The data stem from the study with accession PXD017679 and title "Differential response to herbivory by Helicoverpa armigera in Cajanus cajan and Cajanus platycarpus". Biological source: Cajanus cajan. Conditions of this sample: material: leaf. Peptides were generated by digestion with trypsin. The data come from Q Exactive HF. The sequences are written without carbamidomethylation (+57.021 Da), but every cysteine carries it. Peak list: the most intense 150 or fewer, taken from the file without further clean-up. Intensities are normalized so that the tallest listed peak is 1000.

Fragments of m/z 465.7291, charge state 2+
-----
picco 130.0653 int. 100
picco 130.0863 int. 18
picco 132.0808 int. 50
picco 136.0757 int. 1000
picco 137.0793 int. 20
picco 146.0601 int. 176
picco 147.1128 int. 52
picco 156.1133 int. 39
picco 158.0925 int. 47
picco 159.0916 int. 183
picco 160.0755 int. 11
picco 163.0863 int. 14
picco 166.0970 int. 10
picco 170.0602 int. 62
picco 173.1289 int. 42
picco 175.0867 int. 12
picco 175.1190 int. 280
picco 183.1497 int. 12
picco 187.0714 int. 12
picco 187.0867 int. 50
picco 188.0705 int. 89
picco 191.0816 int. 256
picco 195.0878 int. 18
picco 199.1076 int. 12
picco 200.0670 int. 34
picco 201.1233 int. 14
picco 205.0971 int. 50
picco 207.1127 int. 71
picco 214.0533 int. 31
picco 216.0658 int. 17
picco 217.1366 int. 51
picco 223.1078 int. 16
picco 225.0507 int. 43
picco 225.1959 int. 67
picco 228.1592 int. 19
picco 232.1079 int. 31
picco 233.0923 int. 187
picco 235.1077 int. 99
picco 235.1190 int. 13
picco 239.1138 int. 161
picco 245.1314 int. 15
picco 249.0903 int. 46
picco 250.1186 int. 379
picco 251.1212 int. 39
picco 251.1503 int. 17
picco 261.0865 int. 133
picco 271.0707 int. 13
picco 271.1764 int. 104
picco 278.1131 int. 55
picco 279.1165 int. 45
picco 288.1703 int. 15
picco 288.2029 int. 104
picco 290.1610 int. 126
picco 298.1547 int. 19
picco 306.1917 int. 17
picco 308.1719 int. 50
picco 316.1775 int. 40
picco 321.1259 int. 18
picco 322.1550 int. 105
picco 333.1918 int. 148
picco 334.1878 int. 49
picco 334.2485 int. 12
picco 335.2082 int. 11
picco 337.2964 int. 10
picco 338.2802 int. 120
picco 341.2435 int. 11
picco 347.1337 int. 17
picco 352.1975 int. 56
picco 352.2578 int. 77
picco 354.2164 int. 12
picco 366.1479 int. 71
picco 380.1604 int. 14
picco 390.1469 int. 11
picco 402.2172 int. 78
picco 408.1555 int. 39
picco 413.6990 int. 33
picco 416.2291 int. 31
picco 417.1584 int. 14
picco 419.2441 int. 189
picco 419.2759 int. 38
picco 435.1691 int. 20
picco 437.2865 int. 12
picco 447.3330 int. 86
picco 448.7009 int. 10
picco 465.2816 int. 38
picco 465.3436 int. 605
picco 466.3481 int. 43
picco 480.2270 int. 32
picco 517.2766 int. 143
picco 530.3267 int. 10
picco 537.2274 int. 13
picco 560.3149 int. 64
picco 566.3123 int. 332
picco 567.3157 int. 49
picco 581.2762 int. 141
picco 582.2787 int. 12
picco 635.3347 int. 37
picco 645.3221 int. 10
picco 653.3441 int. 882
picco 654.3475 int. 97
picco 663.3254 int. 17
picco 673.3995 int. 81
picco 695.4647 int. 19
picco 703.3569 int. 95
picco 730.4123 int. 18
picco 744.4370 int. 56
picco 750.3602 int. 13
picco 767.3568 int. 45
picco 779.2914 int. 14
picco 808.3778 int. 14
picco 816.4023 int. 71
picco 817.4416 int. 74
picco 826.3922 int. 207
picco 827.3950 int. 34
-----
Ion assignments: y1 = 175.1190; y2 = 288.2029; y3 = 419.2441; y4 = 566.3123; y5 = 653.3441; y6 = 816.4023; b2 = 278.1131; y1-NH3 = 158.0925; y2-NH3 = 271.1764; y3-NH3 = 402.2172; y5-H2O = 635.3347; b2-NH3 = 261.0865; b3-H2O = 347.1337; a2 = 250.1186; internal-SF-CO = 207.1127; internal-MI-CO = 217.1366; internal-SF = 235.1077; internal-MI = 245.1314; internal-FM-CO = 251.1212; internal-FM = 279.1165; internal-SFM = 366.1479; Imm-Y = 136.0757; Imm-Y+i = 137.0793; y4+i = 567.3157; y5+i = 654.3475
Suggested sequence: NYSFMIR [secure, 99%]
Formula: C42H63N11O11S; Cleavages seen: 6 of 6; Protein: Sulfite reductase [ferredoxin], chloroplastic (KK1_021645, A0A151TLW0); Protein's organism: Cajanus cajan; Precursor neutral mass: 929.444 Da; Residues the ladder does not order: none